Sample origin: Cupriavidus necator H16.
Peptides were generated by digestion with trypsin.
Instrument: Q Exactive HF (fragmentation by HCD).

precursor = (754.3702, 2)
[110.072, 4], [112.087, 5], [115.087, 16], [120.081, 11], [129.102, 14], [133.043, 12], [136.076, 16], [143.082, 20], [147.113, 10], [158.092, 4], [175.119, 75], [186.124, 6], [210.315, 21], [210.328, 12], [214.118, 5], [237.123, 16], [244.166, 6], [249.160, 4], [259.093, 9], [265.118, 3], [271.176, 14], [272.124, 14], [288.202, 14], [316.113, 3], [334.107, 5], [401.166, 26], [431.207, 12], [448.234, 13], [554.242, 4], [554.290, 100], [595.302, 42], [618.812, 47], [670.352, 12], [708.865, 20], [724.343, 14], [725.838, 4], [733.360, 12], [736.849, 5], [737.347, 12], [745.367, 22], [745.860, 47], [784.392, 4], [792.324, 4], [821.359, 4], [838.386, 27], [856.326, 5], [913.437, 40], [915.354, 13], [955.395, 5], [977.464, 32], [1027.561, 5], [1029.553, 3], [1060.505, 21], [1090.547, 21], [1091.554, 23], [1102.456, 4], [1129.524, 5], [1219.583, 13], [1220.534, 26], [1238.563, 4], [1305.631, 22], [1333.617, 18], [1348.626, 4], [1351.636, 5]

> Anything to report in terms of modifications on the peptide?
Yes. The peptide carries the following: carbamidomethylation on C10.

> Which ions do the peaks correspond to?
175.119 [y1]; 288.202 [y2]; 448.234 [y3]; 595.302 [y4]; 724.343 [y5]; 838.386 [y6]; 554.290 [y8 2+]; 618.812 [y9 2+]; 143.082 [b2]; 272.124 [b3]; 401.166 [b4]; 670.352 [b6]; 784.392 [b7]; 913.437 [b8]; 1060.505 [b9]; 1220.534 [b10]; 1333.617 [b11]; 158.092 [y1-NH3]; 271.176 [y2-NH3]; 431.207 [y3-NH3]; 821.359 [y6-NH3]; 977.464 [y7-NH3]; 1090.547 [y8-NH3]; 1219.583 [y9-NH3]; 1348.626 [y10-NH3]; 115.087 [a2]; 1305.631 [a11]; 745.367 [p-H2O 2+]; 745.860 [p-NH3 2+]; 259.093 [int EE]; 112.087 [imm R-NH3]; 120.081 [imm F]; 133.043 [imm C(cam)]; 1091.554 [y8-NH3 M+1]

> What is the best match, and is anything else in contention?
AAEEIRNEFC[Carbamidomethyl]IR (99%)

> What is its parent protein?
Aspartate--tRNA(Asp/Asn) ligase (aspS, Q0KEG8), residues 62 to 73.

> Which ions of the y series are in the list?
y1, y2, y3, y4, y5, y6, y8 and y9.

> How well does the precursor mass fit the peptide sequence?
Theoretical m/z = 754.3697, thus error = +0.6 ppm.

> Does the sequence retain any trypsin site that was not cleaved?
Missed after R6; count 1.